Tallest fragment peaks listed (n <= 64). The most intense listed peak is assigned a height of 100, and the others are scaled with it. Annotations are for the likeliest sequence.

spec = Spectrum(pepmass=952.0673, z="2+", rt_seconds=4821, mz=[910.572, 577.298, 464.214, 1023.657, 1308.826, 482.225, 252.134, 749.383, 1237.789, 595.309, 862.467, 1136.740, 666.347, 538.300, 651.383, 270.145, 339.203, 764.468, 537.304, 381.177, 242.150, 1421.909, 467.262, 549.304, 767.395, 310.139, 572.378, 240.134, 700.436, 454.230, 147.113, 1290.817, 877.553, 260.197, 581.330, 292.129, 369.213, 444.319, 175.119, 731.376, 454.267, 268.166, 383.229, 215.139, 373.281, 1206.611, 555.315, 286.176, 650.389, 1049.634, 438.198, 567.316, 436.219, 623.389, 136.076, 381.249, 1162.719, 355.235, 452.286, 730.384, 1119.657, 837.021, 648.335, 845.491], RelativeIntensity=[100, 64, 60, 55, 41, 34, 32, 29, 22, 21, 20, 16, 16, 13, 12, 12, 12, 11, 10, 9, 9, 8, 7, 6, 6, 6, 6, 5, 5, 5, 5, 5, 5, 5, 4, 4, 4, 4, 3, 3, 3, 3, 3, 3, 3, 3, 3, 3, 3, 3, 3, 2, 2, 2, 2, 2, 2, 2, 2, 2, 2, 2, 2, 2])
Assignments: 147.113 -> y1 +K; 260.197 -> y2 +L; 373.281 -> y3 +L; 444.319 -> y4 +A; 572.378 -> y5 +Q; 700.436 -> y6 +Q; 910.572 -> y8 +PL; 1023.657 -> y9 +L; 1136.740 -> y10 +L; 1237.789 -> y11 +T; 1308.826 -> y12 +A; 1421.909 -> y13 +I; 310.139 -> b3 +[Gln->pyro-Glu]-QTP; 381.177 -> b4 +A; 482.225 -> b5 +T; 595.309 -> b6 +I; 666.347 -> b7 +A; 767.395 -> b8 +T; 1290.817 -> y12-18; 837.021 -> y16-18^2+; 292.129 -> b3-18; 464.214 -> b5-18; 577.298 -> b6-18; 648.335 -> b7-18; 749.383 -> b8-18; 862.467 -> b9-18; 454.230 -> a5; 567.316 -> a6; 215.139 -> TI internal; 242.150 -> LQ internal; 252.134 -> TPA-18 internal; 268.166 -> ATI-18 internal; 270.145 -> TPA internal; 286.176 -> ATI internal; 339.203 -> PLQ internal; 383.229 -> PATI internal; 452.286 -> LPLQ internal; 454.267 -> PATIA internal; 467.262 -> PLQQ internal; 538.300 -> PLQQA internal; 555.315 -> PATIAT internal; 651.383 -> PLQQAL internal
Peptide: [Gln->pyro-Glu]-QTPATIATLLPLQQALLK (prob. 0.99)
Mods: cyclisation to pyroglutamate on the N-terminus; Molecular formula: C88H151N21O25; Calculated mass: 1902.1190 Da; Precursor mass error: +0.6 ppm; Bonds covered: 14 of 17; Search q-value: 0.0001; Protein match: Probable ribosomal RNA small subunit methyltransferase B (rsmB, P72943); Residues: 349-366; Precursor neutral mass: 1902.120 Da; Order taken from the database: Q1-P3, P11-L12

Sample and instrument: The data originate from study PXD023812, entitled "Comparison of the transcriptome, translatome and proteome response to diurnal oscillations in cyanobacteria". Sampled organism(s): Synechocystis sp. PCC 6803 substr. GT-I. Conditions of this sample: strain: PCC 6803 substrain GT-I; material: cells; medium: BG-11; setting: turbidostat photobioreactor, artificial day-night light regime, 7% CO2. Cleavage enzyme: trypsin. Fragmentation by HCD; spectra measured on Q Exactive HF.